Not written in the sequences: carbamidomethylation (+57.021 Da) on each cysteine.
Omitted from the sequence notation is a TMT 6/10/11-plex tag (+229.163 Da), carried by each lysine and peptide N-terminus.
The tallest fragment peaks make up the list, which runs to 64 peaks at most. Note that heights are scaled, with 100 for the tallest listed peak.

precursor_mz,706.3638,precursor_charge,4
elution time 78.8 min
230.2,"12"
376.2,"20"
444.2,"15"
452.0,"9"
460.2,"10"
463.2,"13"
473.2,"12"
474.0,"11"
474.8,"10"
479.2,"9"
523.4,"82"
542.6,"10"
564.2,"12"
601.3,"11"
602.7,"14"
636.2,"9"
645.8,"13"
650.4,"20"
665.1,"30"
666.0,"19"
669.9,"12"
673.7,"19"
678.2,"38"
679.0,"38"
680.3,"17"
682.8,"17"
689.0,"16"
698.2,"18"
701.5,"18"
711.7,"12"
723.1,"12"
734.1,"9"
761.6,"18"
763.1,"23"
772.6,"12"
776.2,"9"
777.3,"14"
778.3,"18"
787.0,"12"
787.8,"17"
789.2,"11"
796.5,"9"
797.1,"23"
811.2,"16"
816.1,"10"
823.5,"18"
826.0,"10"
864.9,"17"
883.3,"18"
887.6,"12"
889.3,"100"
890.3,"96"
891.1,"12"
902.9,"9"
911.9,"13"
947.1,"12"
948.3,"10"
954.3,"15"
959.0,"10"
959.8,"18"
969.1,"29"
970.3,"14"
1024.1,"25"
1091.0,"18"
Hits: not identified
Neutral mass: 2821.426 Da

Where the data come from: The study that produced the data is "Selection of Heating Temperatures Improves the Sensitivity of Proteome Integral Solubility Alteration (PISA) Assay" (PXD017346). The sample comes from Homo sapiens. The sample: material: cell line lysate. The protein sample was treated with trypsin for digestion. Instrument = Orbitrap Fusion; fragmentation = CID. Fragment masses are of low resolution, good to about 0.5 m/z.